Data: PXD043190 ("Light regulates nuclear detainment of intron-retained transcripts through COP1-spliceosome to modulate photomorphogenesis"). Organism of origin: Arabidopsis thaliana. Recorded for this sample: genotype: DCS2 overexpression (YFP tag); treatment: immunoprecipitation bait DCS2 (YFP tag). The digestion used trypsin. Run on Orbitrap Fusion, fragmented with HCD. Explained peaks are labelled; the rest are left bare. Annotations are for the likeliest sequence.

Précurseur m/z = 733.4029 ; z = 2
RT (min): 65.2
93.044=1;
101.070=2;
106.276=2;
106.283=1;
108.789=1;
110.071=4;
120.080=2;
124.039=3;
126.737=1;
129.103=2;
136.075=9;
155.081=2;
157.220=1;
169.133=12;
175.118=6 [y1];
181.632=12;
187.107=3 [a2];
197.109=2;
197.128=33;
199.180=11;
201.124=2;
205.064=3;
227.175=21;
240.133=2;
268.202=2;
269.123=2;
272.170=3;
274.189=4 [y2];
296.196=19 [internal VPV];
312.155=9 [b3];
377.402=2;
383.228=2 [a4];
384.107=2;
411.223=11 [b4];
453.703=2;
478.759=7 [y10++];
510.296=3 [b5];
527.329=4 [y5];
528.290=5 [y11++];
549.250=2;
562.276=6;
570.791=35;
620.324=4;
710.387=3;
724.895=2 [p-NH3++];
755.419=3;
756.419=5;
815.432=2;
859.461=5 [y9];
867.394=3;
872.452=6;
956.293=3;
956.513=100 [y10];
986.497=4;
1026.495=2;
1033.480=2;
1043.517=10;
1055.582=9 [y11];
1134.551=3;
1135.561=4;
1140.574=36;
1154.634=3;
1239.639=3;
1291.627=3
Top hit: DVPVVPSSSAPGVVR [very high, 99%]
Modifications: none | Formula: C64H108N18O21 | Calculated monoisotopic mass: 1464.7936 Da | Precursor mass error: -1.6 ppm | Backbone bonds with an ion: 7 of 14 | Order not fixed by the main ion series: D1-P3, S7-A10, P11-V13